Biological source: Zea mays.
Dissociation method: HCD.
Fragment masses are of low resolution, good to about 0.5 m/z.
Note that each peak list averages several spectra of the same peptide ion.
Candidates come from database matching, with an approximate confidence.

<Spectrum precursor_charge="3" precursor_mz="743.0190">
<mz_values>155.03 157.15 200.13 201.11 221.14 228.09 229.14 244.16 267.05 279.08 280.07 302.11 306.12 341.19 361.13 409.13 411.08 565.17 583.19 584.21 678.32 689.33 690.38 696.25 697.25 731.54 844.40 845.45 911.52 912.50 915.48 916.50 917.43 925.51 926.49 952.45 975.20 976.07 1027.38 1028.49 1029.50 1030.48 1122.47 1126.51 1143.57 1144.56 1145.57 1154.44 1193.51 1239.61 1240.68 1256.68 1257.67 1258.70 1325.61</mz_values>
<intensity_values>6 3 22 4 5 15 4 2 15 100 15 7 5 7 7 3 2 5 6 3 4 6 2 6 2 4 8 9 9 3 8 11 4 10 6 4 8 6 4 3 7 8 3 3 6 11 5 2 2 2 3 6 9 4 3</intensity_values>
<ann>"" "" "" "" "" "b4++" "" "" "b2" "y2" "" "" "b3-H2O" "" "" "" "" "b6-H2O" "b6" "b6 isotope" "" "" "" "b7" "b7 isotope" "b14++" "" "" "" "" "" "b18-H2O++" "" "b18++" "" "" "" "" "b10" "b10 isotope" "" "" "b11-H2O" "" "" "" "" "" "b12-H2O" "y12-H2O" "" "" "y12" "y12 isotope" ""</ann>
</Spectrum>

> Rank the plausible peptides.
EHGMGAIC[Carbamidomethyl]NGIALHSPGFVPY [99%]